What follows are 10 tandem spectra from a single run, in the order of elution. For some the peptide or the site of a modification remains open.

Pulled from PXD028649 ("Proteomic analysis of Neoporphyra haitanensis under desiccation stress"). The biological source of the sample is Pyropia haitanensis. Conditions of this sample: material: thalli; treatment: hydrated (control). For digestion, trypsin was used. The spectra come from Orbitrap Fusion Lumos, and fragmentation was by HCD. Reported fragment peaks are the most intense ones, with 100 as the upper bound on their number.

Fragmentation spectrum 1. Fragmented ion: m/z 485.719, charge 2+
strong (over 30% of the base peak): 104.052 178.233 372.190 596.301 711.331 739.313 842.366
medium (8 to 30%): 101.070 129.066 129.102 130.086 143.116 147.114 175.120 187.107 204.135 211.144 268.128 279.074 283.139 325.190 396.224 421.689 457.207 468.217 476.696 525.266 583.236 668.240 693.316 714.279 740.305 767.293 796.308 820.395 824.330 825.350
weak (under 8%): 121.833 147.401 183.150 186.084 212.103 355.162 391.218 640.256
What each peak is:
y1 +K: 147.11
y2 +G: 204.14
y5 +E[Cation:Na]AV: 525.27
y6 +A: 596.30
y7 +D: 711.33
y8 +M: 842.37
y8^2: 421.69
y9^2 +A: 457.21
b2 +GA: 129.07
b7: 668.24
b8 +V: 767.29
b9 +G: 824.33
y1-H2O: 129.10
y1-NH3: 130.09
y2-NH3: 187.11
y7-H2O: 693.32
y8-NH3: 825.35
a2: 101.07
immonium M: 104.05
Shortlist:
1) GAMDAEAVGK + a sodium ion in place of a proton (+21.982 Da) (site open) (confidence 0.90)

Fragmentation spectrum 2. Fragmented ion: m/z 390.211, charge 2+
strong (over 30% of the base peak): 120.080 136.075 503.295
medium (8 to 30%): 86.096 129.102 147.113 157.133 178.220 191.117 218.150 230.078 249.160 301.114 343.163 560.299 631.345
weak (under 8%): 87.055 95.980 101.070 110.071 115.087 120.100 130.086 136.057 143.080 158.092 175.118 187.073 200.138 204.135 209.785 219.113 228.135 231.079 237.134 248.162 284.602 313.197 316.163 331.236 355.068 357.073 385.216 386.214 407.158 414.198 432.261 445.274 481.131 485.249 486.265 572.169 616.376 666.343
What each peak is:
y1 +K: 147.11
y2 +A: 218.15
y3 +I: 331.24
y4 +N: 445.27
y5 +D: 560.30
y6 +A: 631.35
b2 +FA: 219.11
y1-H2O: 129.10
y1-NH3: 130.09
y2-H2O: 200.14
a2: 191.12
int. ADN: 301.11
int. DNI: 343.16
int. ADNI: 414.20
immonium L/I: 86.10
immonium N: 87.06
immonium F: 120.08
Shortlist:
1) FADNIAK picked at isotope +1 (confidence 0.99)
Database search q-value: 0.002

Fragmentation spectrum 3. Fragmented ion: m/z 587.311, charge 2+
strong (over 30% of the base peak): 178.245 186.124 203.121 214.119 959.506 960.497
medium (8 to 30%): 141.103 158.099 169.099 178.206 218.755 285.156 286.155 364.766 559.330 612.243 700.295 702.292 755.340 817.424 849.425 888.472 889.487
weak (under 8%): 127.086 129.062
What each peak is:
y5: 559.33
y8 +GSN: 817.42
y9 +A: 888.47
y10 +A: 959.51
b2 +NV: 214.12
b3 +A: 285.16
a2: 186.12
Shortlist:
1) NVAAGSNPMAIK picked at isotope +1 (confidence 0.80)
2) something else (confidence 0.20)

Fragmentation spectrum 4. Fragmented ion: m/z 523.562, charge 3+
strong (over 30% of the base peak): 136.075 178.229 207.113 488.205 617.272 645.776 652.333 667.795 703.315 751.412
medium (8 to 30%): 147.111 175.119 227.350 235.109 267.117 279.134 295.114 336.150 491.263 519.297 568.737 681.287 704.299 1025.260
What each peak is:
y1 +R: 175.12
y10^2: 568.74
y11^2 +P: 617.27
y12^2 +T: 667.80
y13^2 +A: 703.32
b2 +YA: 235.11
b3 +T: 336.15
a2: 207.11
int. YM-CO: 267.12
int. YM: 295.11
immonium Y: 136.08
Shortlist:
1) YATPSSAAEEYMAR with a sodium ion in place of a proton (+21.982 Da); the site is not settled (confidence 0.40)
2) something else (confidence 0.60)

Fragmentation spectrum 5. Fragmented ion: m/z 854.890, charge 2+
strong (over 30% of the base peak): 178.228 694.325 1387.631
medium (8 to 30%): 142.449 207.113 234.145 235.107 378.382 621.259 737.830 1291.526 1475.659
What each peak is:
y2 +SK: 234.15
y12: 1387.63
y12^2: 694.33
y13^2 +S: 737.83
b2 +YA: 235.11
b11: 1291.53
b13 +IA: 1475.66
a2: 207.11
Shortlist:
1) YASPESVEENYIASK, carrying a sodium ion in place of a proton (+21.982 Da) at an undetermined site (confidence 0.40)
2) something else (confidence 0.60)

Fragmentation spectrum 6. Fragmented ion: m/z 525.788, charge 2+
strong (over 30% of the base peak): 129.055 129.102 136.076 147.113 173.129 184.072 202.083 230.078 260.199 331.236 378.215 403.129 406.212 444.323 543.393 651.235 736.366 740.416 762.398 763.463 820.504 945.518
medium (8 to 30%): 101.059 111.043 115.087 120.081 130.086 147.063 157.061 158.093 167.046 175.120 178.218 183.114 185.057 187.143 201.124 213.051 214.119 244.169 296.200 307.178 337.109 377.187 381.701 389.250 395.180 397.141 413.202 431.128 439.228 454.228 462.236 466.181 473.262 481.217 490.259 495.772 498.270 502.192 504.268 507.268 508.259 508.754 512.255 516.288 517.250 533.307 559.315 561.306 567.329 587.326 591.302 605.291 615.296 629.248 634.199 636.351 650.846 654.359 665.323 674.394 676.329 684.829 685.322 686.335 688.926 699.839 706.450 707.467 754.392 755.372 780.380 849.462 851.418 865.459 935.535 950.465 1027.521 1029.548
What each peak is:
y1 +K: 147.11
y2 +L: 260.20
y3 +A: 331.24
y4 +L: 444.32
y5 +V: 543.39
y6 +Y: 706.45
y7 +G: 763.46
y8 +G: 820.50
y9 +D: 935.54
b2 +ND: 230.08
y1-H2O: 129.10
y1-NH3: 130.09
b2-NH3: 213.05
a2: 202.08
precursor-H2O^2: 516.29
int. GGYV: 377.19
immonium Y: 136.08
Shortlist:
1) NDGGYVLALK picked at isotope +1 (confidence 0.99)
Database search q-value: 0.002

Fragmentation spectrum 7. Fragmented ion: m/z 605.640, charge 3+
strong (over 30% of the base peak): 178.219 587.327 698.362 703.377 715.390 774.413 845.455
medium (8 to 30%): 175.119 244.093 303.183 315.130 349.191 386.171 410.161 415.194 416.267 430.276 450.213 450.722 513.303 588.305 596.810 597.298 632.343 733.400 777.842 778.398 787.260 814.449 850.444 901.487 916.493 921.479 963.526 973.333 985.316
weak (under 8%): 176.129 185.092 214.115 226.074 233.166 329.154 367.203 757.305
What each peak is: -
Shortlist: no confident match

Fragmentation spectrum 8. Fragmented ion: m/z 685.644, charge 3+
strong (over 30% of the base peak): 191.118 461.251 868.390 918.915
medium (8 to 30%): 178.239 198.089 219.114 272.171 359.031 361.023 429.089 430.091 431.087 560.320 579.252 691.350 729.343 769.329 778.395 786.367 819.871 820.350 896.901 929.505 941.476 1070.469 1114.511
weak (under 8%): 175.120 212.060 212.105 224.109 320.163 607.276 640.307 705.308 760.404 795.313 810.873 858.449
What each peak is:
y1 +R: 175.12
y4 +TAN: 461.25
y5 +V: 560.32
y7 +SM: 778.40
y12^2: 705.31
y14^2 +TQ: 819.87
y15^2 +P: 868.39
y16^2 +T: 918.92
b2 +AF: 219.11
b3 +T: 320.16
a2: 191.12
Shortlist:
1) AFTPTQSEETYSMVTANR with a sodium ion in place of a proton (+21.982 Da) (unlocalised) (confidence 0.90)

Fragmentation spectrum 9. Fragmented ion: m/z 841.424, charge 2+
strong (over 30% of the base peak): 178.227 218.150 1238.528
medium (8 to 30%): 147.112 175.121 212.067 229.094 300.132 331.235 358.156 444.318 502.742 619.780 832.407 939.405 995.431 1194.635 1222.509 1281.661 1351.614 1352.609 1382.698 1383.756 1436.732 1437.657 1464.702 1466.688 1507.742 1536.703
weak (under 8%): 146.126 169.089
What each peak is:
y1 +K: 147.11
y2 +A: 218.15
y3 +L: 331.24
y4 +I: 444.32
y11: 1194.64
y12 +S: 1281.66
y13 +T: 1382.70
b2 +NN: 229.09
b3 +A: 300.13
b12: 1238.53
b13 +I: 1351.61
b14 +L: 1464.70
y14-NH3: 1436.73
b2-NH3: 212.07
precursor-H2O^2: 832.41
b13 13C: 1352.61
Shortlist:
1) NNATSSQGVLEDILAK with a sodium ion in place of a proton (+21.982 Da) (unlocalised) (confidence 0.90)

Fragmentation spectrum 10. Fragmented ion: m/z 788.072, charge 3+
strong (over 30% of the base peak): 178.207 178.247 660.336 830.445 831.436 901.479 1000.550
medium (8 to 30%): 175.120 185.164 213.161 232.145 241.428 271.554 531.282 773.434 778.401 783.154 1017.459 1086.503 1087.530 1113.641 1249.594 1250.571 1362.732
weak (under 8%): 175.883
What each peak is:
y1 +R: 175.12
y5: 660.34
y7 +GL: 830.45
y8 +A: 901.48
y9 +V: 1000.55
y10 +L: 1113.64
b2 +LV: 213.16
b12: 1249.59
a2: 185.16
Shortlist:
1) LVVGATGPM[Oxidation]DEYLVAGLEEINR (confidence 0.90)
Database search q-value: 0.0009